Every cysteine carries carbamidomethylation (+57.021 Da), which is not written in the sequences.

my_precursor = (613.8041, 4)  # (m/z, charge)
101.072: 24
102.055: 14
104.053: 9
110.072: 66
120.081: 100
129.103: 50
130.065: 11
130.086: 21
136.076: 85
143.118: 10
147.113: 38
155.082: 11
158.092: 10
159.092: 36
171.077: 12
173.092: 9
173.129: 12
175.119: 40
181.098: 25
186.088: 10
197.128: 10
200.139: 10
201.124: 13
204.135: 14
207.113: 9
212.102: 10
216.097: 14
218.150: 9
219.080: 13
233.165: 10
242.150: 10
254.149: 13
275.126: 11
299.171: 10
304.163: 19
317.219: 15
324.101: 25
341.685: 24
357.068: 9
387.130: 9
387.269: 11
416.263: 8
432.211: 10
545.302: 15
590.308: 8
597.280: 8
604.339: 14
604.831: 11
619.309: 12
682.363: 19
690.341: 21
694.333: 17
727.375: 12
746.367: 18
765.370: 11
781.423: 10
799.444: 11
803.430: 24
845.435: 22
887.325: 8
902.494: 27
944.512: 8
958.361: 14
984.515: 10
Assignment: HHFLGTSTFSQYTVVDENAVAK at M+1
Match probability: 0.90
Modifications: none | Share of listed intensity explained: 45% | Taxon: Homo sapiens | Precursor neutral mass: 2451.187 Da (M+1 peak) | Order not fixed by the main ion series: F3-T13, D16-A19
Assigned peaks:
| m/z | ion |
|---|---|
| 101.07 | Q immonium |
| 102.06 | E immonium |
| 110.07 | H immonium |
| 120.08 | F immonium |
| 129.10 | y1-H2O |
| 130.09 | y1-NH3 |
| 136.08 | Y immonium |
| 147.11 | y1 |
| 200.14 | y2-H2O |
| 201.12 | y2-NH3 |
| 218.15 | y2 |
| 242.15 | internal AVA |
| 275.13 | b2 |
| 317.22 | y3 |
| 432.21 | b8-H2O++ |
| 746.37 | y7 |
| 845.44 | y8 |
| 944.51 | y9 |

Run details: Sample species: Homo sapiens. Fragmentation: HCD.